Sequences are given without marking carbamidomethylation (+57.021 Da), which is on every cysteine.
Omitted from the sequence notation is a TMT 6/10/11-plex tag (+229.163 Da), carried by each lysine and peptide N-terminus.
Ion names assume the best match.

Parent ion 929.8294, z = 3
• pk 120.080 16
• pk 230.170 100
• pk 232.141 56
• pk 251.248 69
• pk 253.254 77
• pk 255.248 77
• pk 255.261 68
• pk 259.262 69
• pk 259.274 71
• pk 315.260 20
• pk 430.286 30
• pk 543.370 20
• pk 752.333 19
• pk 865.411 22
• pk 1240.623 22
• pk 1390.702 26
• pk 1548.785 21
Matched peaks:
232.141 → y2 +GR
752.333 → y6
865.411 → y7 +L
430.286 → b2 +LS
543.370 → b3 +I
1240.623 → b9
315.260 → a1
120.080 → immonium F
230.170 → tag ion
Top candidate: LSISGQFYDPIKDLQNYDGR, probability 90%
PTMs: only the fixed ones
Elemental formula: C120[13C]8H197N29[15N]2O38
Matched intensity: 39%
Backbone bonds with an ion: 6 of 19
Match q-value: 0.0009
Neutral mass: 2786.466 Da
Order taken from the database: L1-S2, S4-D9, P10-D13, Q15-D18, G19-R20

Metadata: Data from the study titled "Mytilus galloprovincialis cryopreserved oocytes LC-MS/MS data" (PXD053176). Organism(s): Mytilus galloprovincialis. Recorded for this sample: material: oocytes; multiplexed conditions: seawater control, DMSO 1.5 M, ethylene glycol 1.5 M, each cryoprotectant with flash freezing or monitored slow freezing; fraction: 6. Protein cleavage by trypsin. Data were collected on LTQ Orbitrap Elite.